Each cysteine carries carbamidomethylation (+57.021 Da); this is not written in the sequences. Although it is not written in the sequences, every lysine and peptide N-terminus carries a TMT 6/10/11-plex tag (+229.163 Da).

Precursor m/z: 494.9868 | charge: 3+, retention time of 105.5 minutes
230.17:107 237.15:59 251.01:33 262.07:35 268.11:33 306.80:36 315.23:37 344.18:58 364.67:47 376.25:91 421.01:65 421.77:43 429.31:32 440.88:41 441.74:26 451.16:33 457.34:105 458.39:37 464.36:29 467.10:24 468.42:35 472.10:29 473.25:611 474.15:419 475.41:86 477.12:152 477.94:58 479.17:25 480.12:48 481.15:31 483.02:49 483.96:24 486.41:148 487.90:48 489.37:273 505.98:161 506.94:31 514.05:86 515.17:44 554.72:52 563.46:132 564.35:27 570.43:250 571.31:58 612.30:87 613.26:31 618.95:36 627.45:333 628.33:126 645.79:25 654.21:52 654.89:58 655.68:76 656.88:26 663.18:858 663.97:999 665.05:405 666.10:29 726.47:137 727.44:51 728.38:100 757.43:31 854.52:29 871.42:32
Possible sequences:
- NLLGVQRPK, 99%
Modified residues: only the fixed ones | Chemical formula: C61[13C]8H121N17[15N]2O16 | Explained intensity: 33% | Backbone bonds with an ion: 8 of 8
Peak assignments: y2 at 473.25; b4 at 627.45; precursor-H2O^3 at 489.37; b3 at 570.43; b7^2 at 505.98; b5 at 726.47; b4 isotope at 628.33; b2 or y6^2 at 457.34; y1 at 376.25; y7^2 at 514.05; b1 at 344.18; b3 isotope at 571.31; b5 isotope at 727.44; y4 at 757.43; b6 at 854.52

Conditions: This one is from Rattus norvegicus. Experimental condition: strain: Han Wistar (RjHan:WI); time: 12 weeks on diet; diet: CDAA and CSAA animals mixed in one TMT plex. For digestion, trypsin was used. Acquired on Orbitrap Fusion Lumos with CID. Fragment m/z values are accurate only to about 0.5.